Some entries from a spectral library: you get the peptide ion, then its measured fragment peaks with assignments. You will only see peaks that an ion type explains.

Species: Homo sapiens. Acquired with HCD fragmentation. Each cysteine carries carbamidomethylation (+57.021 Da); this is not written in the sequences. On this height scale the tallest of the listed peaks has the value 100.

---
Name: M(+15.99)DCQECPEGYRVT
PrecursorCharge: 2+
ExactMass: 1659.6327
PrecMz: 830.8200
mzs: [821.415, 595.320, 981.436, 1110.483, 423.101, 133.043, 263.069, 136.076, 101.071, 199.071, 102.055, 1238.540, 418.139, 603.288, 375.235, 359.103, 963.420, 724.350, 538.299]
intensities: [100, 35, 35, 28, 23, 21, 19, 10, 9, 9, 8, 8, 7, 7, 7, 7, 7, 7, 6]
label: ["y7", "y5", "y8", "y9", "b3", "imm(C(cam))", "b2", "imm(Y)", "imm(Q)", "b2-CH4SO", "y1-H2O", "y10", "int CQE", "int PEGYR", "y3", "b3-CH4SO", "y8-H2O", "y6", "y4"]
How sure: 0.90

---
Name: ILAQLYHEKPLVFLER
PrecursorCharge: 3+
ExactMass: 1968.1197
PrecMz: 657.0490
mzs: [871.985, 873.518, 199.180, 227.176, 1267.723, 1001.612, 928.529, 1130.666, 564.315, 313.187, 715.893, 200.103, 772.937, 836.463, 772.438, 663.385, 634.361, 301.130, 827.951, 175.119, 267.110, 426.273, 110.071, 776.462, 437.264, 827.466]
intensities: [100, 85, 79, 38, 37, 36, 32, 32, 31, 27, 27, 25, 22, 22, 21, 18, 11, 11, 11, 7, 7, 7, 6, 6, 6, 6]
label: ["y14++", "y7", "a2", "b2", "y10", "y8", "y15++", "y9", "y4", "int LAQ", "y11++", "int AQ", "y12++ 13C", "y13++", "y12++", "y5", "y10++", "int YH", "y13-NH3++", "y1", "int HE", "b4", "imm(H)", "y6", "y7++", "y13-H2O++"]
How sure: 0.99

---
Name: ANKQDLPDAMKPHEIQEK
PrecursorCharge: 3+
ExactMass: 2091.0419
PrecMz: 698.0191
mzs: [880.451, 711.856, 440.729, 768.395, 692.342, 147.113, 636.326, 825.910, 882.436, 297.155, 186.087, 605.816, 889.938, 258.145, 646.335, 442.239, 387.192, 1008.541, 953.990, 1084.509, 670.352, 213.087, 244.092, 357.176, 284.125, 243.132, 880.942, 260.144]
intensities: [100, 48, 27, 26, 26, 25, 25, 20, 17, 17, 17, 17, 16, 14, 13, 13, 12, 11, 11, 11, 11, 11, 10, 10, 9, 7, 7, 6]
label: ["y7", "y12++", "y7++", "y13++", "precursor-NH3+++", "y1", "y16+++", "y14++", "b8", "b3-NH3", "b2", "y10++", "y15++", "y2-H2O", "y5", "b4", "y3-NH3", "y8", "y16++", "b10", "b6", "int PD", "int QD", "int QDL", "int PDA", "int EI", "y15-H2O++", "int MK"]
How sure: 0.99

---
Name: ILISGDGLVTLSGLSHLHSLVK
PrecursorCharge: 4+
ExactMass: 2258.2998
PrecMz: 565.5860
mzs: [589.340, 227.176, 199.181, 696.406, 645.882, 745.940, 147.114, 1177.677, 656.367, 201.124, 960.527, 833.509, 173.129, 638.352, 545.822, 129.103, 583.357, 246.182, 628.368, 130.087, 215.140]
intensities: [100, 83, 80, 79, 55, 55, 46, 40, 25, 22, 21, 21, 20, 20, 19, 15, 15, 14, 14, 13, 10]
label: ["y11++", "b2", "a2", "y13++", "y12++", "y14++", "y1", "y11", "b7", "int IS", "y19++", "y7", "int IS-CO", "b7-H2O", "y10++", "y1-H2O", "y5", "y2", "a7", "y1-NH3", "y4-NH3++"]
How sure: 0.99